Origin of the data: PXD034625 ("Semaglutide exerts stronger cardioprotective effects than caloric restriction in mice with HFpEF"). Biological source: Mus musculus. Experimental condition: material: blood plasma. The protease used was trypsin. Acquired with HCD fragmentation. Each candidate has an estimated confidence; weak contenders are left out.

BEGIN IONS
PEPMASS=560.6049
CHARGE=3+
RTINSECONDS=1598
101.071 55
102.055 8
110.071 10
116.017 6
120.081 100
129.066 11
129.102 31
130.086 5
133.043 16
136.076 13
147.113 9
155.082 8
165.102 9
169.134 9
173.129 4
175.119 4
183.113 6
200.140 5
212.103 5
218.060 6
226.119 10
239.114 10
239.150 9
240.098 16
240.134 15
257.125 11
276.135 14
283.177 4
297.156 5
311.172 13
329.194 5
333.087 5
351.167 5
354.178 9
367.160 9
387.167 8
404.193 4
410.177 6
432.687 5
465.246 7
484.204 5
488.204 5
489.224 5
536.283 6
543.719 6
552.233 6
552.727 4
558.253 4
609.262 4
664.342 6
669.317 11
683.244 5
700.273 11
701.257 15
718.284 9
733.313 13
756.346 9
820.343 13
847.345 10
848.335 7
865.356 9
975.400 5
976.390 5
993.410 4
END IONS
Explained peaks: imm. Q 101.071, imm. C(cam) 133.043, y3++ 165.102, y1 175.119, b2 183.113, a3 283.177, b3 311.172, y3 329.194, y6++ 367.160, b5 465.246, y4 489.224, b6 536.283, b8 664.342, y6-CH4SO 669.317, y6 733.313, y7-CH4SO 756.346, y7 820.343
Best match: (+26)-VGQPGAAGPVSPM(ox)C(cam)PGR, probability 35%
Measured neutral mass: 1678.793 Da